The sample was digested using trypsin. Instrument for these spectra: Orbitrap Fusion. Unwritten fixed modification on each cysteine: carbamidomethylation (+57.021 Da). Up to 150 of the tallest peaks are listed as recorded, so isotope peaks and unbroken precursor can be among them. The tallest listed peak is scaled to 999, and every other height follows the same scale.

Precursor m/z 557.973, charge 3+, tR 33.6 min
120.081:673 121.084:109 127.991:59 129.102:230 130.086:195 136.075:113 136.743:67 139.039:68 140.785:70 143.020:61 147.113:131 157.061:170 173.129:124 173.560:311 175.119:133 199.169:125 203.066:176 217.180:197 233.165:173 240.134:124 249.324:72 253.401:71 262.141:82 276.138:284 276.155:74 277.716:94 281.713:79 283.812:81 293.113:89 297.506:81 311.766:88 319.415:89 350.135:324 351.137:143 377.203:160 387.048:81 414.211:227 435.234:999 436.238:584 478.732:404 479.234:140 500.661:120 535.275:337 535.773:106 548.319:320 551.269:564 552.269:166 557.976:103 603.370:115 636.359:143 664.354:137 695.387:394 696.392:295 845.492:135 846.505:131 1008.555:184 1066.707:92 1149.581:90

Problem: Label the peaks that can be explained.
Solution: 147.113 (y1+ +K), 276.155 (y2+ +E), 377.203 (y3+ +T), 603.370 (y5+ +IL), 845.492 (y7+ +EL), 1008.555 (y8+ +Y), 414.211 (b3+ +RQE), 551.269 (b4+ +H), 276.138 (b4++), 664.354 (b5+ +I), 478.732 (b7++ +YE), 535.275 (b8++ +L), 129.102 (y1-H2O+), 130.086 (y1-NH3+), 636.359 (a5+), 557.976 (precursor+++), 136.075 (immonium Y), 479.234 (b7++ 13C), 535.773 (b8++ 13C), 552.269 (b4+ 13C)

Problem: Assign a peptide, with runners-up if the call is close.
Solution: RQEHIYELILTEK
Est. probability: 99%